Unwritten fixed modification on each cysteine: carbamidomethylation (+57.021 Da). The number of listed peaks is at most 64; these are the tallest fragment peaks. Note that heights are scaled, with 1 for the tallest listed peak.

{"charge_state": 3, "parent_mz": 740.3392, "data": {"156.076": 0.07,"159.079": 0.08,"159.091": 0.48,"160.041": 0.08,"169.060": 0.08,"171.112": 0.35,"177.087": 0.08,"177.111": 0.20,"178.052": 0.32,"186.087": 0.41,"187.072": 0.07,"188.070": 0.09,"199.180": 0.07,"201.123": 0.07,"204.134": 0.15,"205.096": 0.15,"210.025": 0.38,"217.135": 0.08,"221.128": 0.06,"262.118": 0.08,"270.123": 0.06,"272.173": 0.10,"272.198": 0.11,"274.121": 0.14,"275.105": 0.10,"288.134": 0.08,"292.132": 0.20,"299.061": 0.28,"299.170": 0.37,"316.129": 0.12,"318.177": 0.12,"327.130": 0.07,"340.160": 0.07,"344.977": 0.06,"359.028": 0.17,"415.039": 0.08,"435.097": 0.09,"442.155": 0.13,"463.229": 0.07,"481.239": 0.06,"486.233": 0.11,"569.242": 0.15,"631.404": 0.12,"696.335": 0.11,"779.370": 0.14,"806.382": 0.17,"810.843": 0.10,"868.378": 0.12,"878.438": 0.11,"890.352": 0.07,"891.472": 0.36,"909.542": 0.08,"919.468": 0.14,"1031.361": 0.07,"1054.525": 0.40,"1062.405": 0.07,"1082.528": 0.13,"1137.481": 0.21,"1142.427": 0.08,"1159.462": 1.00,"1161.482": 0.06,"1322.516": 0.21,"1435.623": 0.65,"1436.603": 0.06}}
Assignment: GLEWIGQIYPGDGDTNYNGK with a sodium ion in place of a proton (+21.982 Da); the site is not settled, fairly high
Neutral mass: 2217.996 Da
Fragment assignments: 204.134 = y(2); 318.177 = y(3); 481.239 = y(4); 696.335 = y(6); 868.378 = y(8); 1062.405 = y(10); 1159.462 = y(11); 1322.516 = y(12); 1435.623 = y(13); 810.843 = y(15)^2; 171.112 = b(2); 486.233 = b(4); 463.229 = y(4)-H2O; 340.160 = y(6)-NH3^2; 1142.427 = y(11)-NH3; 299.170 = internal IGQ; 159.091 = W immonium

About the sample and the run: The material is from Mus musculus. Digestion enzyme: trypsin. The instrument was Q Exactive HF. Fragments with a clear isotope pattern were recalculated as singly charged ions.